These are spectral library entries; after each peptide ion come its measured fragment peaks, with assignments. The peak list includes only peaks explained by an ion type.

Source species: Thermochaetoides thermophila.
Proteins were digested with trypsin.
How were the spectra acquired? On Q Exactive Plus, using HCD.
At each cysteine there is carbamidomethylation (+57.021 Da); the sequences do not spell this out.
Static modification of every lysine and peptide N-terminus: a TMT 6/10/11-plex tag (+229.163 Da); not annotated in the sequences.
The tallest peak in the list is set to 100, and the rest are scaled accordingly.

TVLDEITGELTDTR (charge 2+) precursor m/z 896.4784
  175.119 11 [y1]
  230.170 24 [cleaved tag]
  259.139 6 [y2-NH3]
  276.166 100 [y2]
  303.222 6 [a1]
  331.217 21 [b1]
  402.290 6 [a2]
  430.285 19 [b2]
  543.369 12 [b3]
  605.324 9 [y5]
  658.396 36 [b4]
  787.438 28 [b5]
  791.388 5 [y7]
  872.532 4 [a6]
  887.474 14 [prec-H2O^2]
  892.435 10 [y8]
  900.522 17 [b6]
  1001.569 8 [b7]
  1005.519 8 [y9]
  1058.591 5 [b8]
  1134.562 21 [y10]
  1187.633 15 [b9]
  1249.587 11 [y11]
  1300.719 4 [b10]
  1362.673 13 [y12]
  1461.739 7 [y13]
  1516.790 18 [b12]
Probability: 0.99

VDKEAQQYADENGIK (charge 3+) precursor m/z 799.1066
  230.170 49 [cleaved tag]
  329.236 11 [b1]
  376.275 60 [y1]
  444.264 31 [b2]
  465.786 21 [b4^2]
  487.308 9 [internal-KE]
  489.358 9 [y2]
  501.303 17 [b5^2]
  546.380 27 [y3]
  565.333 38 [b6^2]
  629.363 86 [b7^2]
  660.424 36 [y4]
  710.894 66 [b8^2]
  746.413 40 [b9^2]
  771.456 11 [y5-H2O]
  789.467 44 [y5]
  793.102 27 [prec-H2O^3]
  793.433 100 [prec-NH3^3]
  803.926 83 [b10^2]
  868.449 27 [b11^2]
  904.493 47 [y6]
  925.467 17 [b12^2]
  953.980 25 [b13^2]
  975.530 50 [y7]
  976.530 50 [y13^2]
  1034.038 13 [y14^2]
  1129.660 14 [b6]
  1138.592 37 [y8]
  1266.646 11 [y9]
Probability: 0.99